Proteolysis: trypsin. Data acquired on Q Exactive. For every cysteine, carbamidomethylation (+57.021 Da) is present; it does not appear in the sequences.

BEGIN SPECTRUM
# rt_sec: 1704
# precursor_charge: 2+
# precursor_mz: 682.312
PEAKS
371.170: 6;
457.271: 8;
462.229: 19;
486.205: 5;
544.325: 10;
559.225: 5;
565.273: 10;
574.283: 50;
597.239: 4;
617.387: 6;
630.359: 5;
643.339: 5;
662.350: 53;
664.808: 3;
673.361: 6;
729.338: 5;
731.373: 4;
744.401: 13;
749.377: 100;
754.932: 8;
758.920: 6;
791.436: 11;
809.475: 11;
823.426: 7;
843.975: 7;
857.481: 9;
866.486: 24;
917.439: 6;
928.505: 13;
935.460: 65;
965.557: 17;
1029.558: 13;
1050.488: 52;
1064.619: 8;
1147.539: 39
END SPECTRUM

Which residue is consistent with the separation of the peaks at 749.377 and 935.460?
The difference is 186.083, which corresponds to tryptophan (W), residue mass 186.079.

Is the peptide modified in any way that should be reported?
Negative.

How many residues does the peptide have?
Its length is 12 residues.

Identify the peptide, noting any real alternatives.
  ESPDWSSLSEAR (99%)

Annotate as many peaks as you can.
462.23: y4, 565.27: y10-H2O^2, 574.28: y10^2, 597.24: b5-H2O, 662.35: y6, 731.37: y7-H2O, 749.38: y7, 917.44: y8-H2O, 935.46: y8, 1050.49: y9, 1147.54: y10

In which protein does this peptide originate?
Organellar oligopeptidase A, chloroplastic/mitochondrial (OOP, Q94AM1), residues 209 to 220; it is shared, with other genes numbering 3.